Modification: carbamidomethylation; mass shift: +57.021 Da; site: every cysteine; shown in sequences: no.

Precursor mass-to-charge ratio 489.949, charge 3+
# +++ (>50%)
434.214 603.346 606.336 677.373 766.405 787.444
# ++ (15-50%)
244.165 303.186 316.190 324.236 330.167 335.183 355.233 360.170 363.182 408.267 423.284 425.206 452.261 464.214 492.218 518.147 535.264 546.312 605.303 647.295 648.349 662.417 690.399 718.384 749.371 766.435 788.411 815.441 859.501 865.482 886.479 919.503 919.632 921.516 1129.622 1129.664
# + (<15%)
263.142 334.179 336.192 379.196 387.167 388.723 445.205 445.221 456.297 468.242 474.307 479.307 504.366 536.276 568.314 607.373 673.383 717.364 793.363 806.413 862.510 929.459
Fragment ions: 244.165 y2, 452.261 y4, 568.314 b12-18^2+, 606.336 y6, 662.417 b7, 677.373 y7, 788.411 y8-18, 806.413 y8, 862.510 b9, 919.503 y9, 1129.622 y11
Proposed sequence: AIGPPLLEAGPHAPK, high
Molecular formula: C68H110N18O18
Monoisotopic mass: 1466.8245 Da
Intensity explained: 21%
Bonds covered: 7 of 14
Measured neutral mass: 1466.825 Da

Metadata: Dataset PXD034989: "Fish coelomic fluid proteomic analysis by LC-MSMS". Peptides were produced with trypsin as the protease. Acquisition was done on timsTOF Pro.